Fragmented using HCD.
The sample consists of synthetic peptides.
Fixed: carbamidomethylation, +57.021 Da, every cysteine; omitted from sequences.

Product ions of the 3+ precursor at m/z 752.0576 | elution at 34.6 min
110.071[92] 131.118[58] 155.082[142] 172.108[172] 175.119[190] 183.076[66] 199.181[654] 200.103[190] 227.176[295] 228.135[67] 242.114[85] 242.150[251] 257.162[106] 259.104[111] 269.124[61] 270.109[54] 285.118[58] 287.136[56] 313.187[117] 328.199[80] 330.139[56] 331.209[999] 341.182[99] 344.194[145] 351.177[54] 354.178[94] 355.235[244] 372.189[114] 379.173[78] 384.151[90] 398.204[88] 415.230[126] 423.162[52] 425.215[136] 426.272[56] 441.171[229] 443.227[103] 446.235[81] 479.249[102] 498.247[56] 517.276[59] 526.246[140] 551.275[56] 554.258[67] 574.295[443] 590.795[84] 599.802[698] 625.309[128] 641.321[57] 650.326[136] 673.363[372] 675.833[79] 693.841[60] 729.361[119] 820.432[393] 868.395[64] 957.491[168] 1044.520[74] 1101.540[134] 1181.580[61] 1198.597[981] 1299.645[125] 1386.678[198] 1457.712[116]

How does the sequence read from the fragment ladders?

Neutral precursor mass: 2253.151 Da, from m/z 752.0576 at charge 3+.

Starting from water plus a proton (19.018), the y series reads from the C-terminus:
y1 175.119: +156.101 = R
y(n) 331.209: +156.090 = a gap, perhaps R, or G + V
y(n) 446.235: +115.026 = D
y(n) 517.276: +71.041 = A
y(n) 574.295: +57.019 = G
y(n) 673.363: +99.068 = V
y(n) 820.432: +147.069 = F
y(n) 957.491: +137.059 = H
y(n) 1044.520: +87.029 = S
y(n) 1101.540: +57.020 = G
y(n) 1198.597: +97.057 = P
y(n) 1299.645: +101.048 = T
y(n) 1386.678: +87.033 = S
y(n) 1457.712: +71.034 = A
Last y ion to MH+: 796.45 = unidentified residues

b series, read from the N-terminus, starting from a proton (1.007):
b2 227.176: +226.169 = a gap consistent with L/I + L/I
b3 355.235: +128.059 = Q
b4 426.272: +71.037 = A

Between the cleavages of b 426.272 and y 1457.712, by the precursor mass: 371.18 = unidentified residues

Reading, N- to C-terminus: <226.169>QA<371.18>ASTPGSHFVGAD<156.090>R (unresolved stretches are given as masses).

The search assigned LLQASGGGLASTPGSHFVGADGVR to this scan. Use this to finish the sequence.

LL weighs 226.168, for the gap of 226.169.
SGGGL weighs 371.180, for the gap of 371.18.
GV weighs 156.090, for the gap of 156.090.
Calculated mass 2253.150 Da; observed 2253.151 Da.

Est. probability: 0.99
Peaks accounted for: 175.119: y1 | 331.209: y3 | 446.235: y4 | 517.276: y5 | 574.295: y6 | 673.363: y7 | 820.432: y8 | 957.491: y9 | 479.249: y9^2 | 1044.520: y10 | 1101.540: y11 | 551.275: y11^2 | 1198.597: y12 | 599.802: y12^2 | 1299.645: y13 | 650.326: y13^2 | 1386.678: y14 | 693.841: y14^2 | 1457.712: y15 | 729.361: y15^2 | 227.176: b2 | 355.235: b3 | 426.272: b4 | 257.162: y2-17 | 1181.580: y12-17 | 590.795: y12-18^2 | 641.321: y13-18^2 | 199.181: a2 | 155.082: internal-PG | 172.108: internal-QA-28 | 200.103: internal-QA | 228.135: internal-GGL | 242.114: internal-PGS | 242.150: internal-LQ | 259.104: internal-SGGG | 269.124: internal-QAS-18 | 287.136: internal-QAS | 313.187: internal-LQA | 379.173: internal-PGSH | 625.309: internal-PGSHFV | 110.071: imm(H)